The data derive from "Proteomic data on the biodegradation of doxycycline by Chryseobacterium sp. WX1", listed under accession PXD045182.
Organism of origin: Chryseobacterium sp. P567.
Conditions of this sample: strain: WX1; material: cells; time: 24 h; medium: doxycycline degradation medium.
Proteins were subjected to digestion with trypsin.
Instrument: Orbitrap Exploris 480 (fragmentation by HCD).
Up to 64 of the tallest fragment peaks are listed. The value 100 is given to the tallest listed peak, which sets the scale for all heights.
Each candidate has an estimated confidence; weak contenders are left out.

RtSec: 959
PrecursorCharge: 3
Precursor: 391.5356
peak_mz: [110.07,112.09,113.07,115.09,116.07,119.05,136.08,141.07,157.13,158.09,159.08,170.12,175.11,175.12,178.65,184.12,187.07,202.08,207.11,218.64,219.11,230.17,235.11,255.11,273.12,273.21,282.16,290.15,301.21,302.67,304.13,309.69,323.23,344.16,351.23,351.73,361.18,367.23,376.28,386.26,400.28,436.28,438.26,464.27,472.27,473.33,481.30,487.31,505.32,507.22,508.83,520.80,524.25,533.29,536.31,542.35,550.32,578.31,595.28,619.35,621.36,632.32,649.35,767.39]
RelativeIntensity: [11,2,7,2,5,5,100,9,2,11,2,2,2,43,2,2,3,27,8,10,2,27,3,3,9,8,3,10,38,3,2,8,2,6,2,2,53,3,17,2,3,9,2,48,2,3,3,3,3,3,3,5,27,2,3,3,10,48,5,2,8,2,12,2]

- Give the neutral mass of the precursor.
  1171.585 Da, i.e. (m/z − 1.00728) × 3.

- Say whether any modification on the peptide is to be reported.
  Yes, it has a TMT 6/10/11-plex tag on the N-terminus.

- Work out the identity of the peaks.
  m/z 175.12: y1 +R
m/z 290.15: y2 +D
m/z 361.18: y3 +A
m/z 524.25: y4 +Y
m/z 595.28: y5 +A
m/z 301.21: b1 +(tmt)-A
m/z 464.27: b2 +Y
m/z 578.31: b3 +N
m/z 649.35: b4 +A
m/z 158.09: y1-NH3
m/z 273.12: y2-NH3
m/z 344.16: y3-NH3
m/z 507.22: y4-NH3
m/z 632.32: b4-NH3
m/z 273.21: a1
m/z 436.28: a2
m/z 550.32: a3
m/z 621.36: a4
m/z 159.08: int(AD-CO)
m/z 187.07: int(AD)
m/z 207.11: int(AY-CO)
m/z 235.11: int(AY)
m/z 112.09: imm(R-NH3)
m/z 136.08: imm(Y)
m/z 230.17: intact tag

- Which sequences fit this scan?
  (tmt)-AYNAYADR [high]

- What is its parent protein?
  Tetratricopeptide repeat protein (EU348_01945, A0A411DI06, Chryseobacterium indologenes), residues 311 to 318.

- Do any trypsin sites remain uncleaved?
  Zero missed sites.

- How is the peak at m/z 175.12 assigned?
  Assignment for m/z 175.12: y1, i.e. the last residue (R), charge 1+.